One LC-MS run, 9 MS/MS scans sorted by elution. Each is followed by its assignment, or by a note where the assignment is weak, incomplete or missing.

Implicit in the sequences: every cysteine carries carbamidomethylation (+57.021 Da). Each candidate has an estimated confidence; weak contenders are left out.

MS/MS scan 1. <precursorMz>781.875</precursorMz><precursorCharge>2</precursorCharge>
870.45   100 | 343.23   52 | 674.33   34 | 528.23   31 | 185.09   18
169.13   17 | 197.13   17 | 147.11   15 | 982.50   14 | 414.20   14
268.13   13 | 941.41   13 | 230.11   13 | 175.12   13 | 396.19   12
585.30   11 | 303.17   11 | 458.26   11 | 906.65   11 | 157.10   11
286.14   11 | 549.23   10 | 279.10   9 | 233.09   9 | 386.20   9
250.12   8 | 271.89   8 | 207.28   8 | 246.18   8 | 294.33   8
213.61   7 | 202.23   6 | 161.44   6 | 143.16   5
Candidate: YDPSTQPVTDDPVK at M+1
Match probability: 99%
Species: Madurella mycetomatis
Interpreted peaks: 147.11 is y1, 157.10 is internal PS-CO, 169.13 is internal PV-CO, 185.09 is internal PS, 197.13 is internal PV, 230.11 is internal TQ, 246.18 is y2, 268.13 is internal PST-H2O, 279.10 is b2, 286.14 is internal PST, 343.23 is y3, 414.20 is internal PSTQ, 458.26 is y4, 528.23 is internal PVTDD, 674.33 is y6, 870.45 is y8

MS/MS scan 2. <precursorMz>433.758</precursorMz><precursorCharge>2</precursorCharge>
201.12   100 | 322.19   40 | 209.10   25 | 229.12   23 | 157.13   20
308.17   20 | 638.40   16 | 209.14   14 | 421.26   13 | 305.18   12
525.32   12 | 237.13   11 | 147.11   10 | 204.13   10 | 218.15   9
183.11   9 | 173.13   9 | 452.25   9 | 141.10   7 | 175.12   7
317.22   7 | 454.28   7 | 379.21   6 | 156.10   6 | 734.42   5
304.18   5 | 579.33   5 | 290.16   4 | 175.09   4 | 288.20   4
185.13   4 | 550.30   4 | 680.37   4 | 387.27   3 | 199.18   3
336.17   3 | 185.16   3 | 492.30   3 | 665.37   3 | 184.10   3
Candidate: DLLAHVAK
Match probability: 99%
Species: Madurella mycetomatis
Interpreted peaks: 147.11 is y1, 157.13 is internal LA-CO, 185.13 is internal LA, 201.12 is a2, 209.10 is internal AH, 209.14 is internal HV-CO, 218.15 is y2, 229.12 is b2, 237.13 is internal HV, 308.17 is internal AHV, 317.22 is y3, 322.19 is internal LAH, 379.21 is internal AHVA, 421.26 is internal LAHV, 454.28 is y4, 525.32 is y5, 550.30 is b5, 638.40 is y6

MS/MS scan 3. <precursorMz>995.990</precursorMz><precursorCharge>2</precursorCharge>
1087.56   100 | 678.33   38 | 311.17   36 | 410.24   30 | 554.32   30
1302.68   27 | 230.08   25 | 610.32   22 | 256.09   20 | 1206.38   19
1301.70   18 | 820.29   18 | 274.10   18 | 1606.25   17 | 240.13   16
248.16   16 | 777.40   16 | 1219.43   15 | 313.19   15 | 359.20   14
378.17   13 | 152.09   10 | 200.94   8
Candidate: NDSGESVTLPAAAVAETETK at M+1
Match probability: 90%
Species: Madurella mycetomatis
Interpreted peaks: 230.08 is b2, 240.13 is internal PAA, 248.16 is y2, 256.09 is internal SGE-H2O, 274.10 is internal SGE, 311.17 is internal PAAA, 313.19 is internal AAAV, 359.20 is y3-H2O, 410.24 is internal PAAAV, 678.33 is y6, 777.40 is y7, 1087.56 is y11, 1301.70 is y13

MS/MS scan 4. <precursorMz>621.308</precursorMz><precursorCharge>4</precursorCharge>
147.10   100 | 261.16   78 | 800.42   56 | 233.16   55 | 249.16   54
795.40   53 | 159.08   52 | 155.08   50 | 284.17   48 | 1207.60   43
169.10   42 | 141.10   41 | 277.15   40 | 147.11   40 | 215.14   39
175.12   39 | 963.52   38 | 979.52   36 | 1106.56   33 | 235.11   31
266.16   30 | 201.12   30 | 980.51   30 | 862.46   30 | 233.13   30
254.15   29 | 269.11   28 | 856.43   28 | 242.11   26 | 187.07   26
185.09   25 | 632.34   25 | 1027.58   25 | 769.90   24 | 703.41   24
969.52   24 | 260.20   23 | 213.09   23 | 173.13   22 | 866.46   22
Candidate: SAGETTGTPAASMLTHLDNIVMHK
Match probability: 90%
Species: Madurella mycetomatis
Interpreted peaks: 147.11 is y1, 159.08 is b2, 266.16 is y2-H2O, 284.17 is y2, 769.90 is y13²⁺, 856.43 is y7, 969.52 is y8

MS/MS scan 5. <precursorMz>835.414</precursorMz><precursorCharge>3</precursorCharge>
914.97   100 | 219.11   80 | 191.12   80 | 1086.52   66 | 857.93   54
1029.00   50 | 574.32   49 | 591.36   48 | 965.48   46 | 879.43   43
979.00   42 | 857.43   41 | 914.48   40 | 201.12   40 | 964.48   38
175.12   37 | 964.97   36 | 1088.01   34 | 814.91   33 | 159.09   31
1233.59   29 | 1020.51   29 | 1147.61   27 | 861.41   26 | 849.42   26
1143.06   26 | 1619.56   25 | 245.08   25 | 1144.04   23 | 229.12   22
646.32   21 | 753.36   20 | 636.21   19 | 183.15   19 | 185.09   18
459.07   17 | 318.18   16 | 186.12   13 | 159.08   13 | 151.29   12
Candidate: AFLDEVAETGAHDGRDVEGFVIR at M+1
Match probability: 90%
Species: Madurella mycetomatis
Interpreted peaks: 159.08 is internal TG, 175.12 is y1, 191.12 is a2, 201.12 is internal LD-CO, 219.11 is b2, 229.12 is internal LD, 245.08 is internal DE, 574.32 is y10²⁺, 591.36 is y5, 814.91 is y15²⁺, 879.43 is y16²⁺, 914.97 is y17²⁺, 964.48 is y18²⁺, 1020.51 is y19-NH3²⁺, 1029.00 is y19²⁺, 1086.52 is y20²⁺, 1143.06 is y21²⁺, 1147.61 is y10

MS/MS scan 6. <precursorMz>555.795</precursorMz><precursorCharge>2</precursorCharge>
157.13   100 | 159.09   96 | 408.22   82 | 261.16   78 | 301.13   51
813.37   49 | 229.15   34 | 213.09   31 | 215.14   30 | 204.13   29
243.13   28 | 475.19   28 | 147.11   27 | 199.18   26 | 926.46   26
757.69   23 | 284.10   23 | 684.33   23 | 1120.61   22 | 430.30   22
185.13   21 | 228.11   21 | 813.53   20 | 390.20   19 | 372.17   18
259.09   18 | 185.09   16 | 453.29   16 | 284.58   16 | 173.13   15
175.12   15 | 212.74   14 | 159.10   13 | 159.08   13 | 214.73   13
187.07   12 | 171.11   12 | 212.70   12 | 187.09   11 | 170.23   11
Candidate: ALIEEFFGGK
Match probability: 99%
Species: Madurella mycetomatis
Interpreted peaks: 147.11 is y1, 157.13 is a2, 185.13 is b2, 204.13 is y2, 261.16 is y3, 372.17 is internal IEE, 408.22 is y4, 684.33 is y6, 813.37 is y7, 926.46 is y8

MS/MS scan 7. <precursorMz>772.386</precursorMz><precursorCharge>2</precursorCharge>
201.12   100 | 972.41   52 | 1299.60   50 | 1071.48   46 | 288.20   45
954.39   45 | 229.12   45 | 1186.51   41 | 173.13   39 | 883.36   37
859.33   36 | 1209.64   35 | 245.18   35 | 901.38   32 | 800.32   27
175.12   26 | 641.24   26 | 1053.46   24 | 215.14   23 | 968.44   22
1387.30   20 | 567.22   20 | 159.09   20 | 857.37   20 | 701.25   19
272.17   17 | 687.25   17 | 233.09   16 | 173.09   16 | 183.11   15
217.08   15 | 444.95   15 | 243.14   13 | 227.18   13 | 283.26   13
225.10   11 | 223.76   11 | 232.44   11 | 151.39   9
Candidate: ISMEDSHTAVLDLL
Match probability: 90%
Species: Madurella mycetomatis
Interpreted peaks: 173.09 is internal TA, 173.13 is a2, 183.11 is b2-H2O, 201.12 is b2, 225.10 is internal SH, 227.18 is y2-H2O, 229.12 is internal LD, 245.18 is y2, 800.32 is b7, 883.36 is b8-H2O, 901.38 is b8, 954.39 is b9-H2O, 972.41 is b9, 1053.46 is b10-H2O, 1071.48 is b10, 1299.60 is b12

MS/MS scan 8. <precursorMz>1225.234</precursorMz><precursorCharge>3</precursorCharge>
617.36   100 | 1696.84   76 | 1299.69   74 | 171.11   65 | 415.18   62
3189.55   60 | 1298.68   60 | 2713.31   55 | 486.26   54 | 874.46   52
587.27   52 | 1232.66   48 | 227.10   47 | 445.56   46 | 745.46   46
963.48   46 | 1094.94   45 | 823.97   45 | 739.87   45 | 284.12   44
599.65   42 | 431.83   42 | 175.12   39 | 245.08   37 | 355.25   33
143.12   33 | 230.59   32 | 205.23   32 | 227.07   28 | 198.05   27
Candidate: GLEDVPEGQIESNYDETVDSFDEMNLKSELLR at M+2
Match probability: 45%
Also possible: GLEDVPEGQIESN(deam)YDETVDSFDEMNLKSELLR at M+1, 10%
Either deamidation, or the instrument picked a heavier isotope.
Interpreted peaks for the first candidate: 143.12 is a2, 171.11 is b2, 175.12 is y1, 284.12 is internal PEG, 415.18 is b4, 617.36 is y5, 745.46 is y6, 1232.66 is y10, 1696.84 is y14

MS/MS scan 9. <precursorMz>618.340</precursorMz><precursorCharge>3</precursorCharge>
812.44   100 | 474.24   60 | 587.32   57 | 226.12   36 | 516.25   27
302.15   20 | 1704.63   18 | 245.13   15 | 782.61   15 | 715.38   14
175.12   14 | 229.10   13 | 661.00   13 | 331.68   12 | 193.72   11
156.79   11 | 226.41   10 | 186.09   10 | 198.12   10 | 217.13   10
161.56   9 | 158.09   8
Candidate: NAPFGVDLLLPQIGGNAR at M+1
Match probability: 90%
Species: Madurella mycetomatis
Interpreted peaks: 158.09 is a2, 175.12 is y1, 186.09 is b2, 198.12 is internal PQ-CO, 217.13 is internal PF-CO, 226.12 is internal PQ, 229.10 is internal GGN, 245.13 is internal PF, 302.15 is internal PFG, 474.24 is y5, 516.25 is internal PFGVD, 587.32 is y6, 715.38 is y7, 812.44 is y8

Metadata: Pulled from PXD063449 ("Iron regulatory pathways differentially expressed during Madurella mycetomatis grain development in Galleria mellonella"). Taxon: Madurella mycetomatis. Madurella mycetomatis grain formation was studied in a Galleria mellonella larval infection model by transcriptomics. Protease used: trypsin. Fragmentation by HCD; spectra measured on Q Exactive.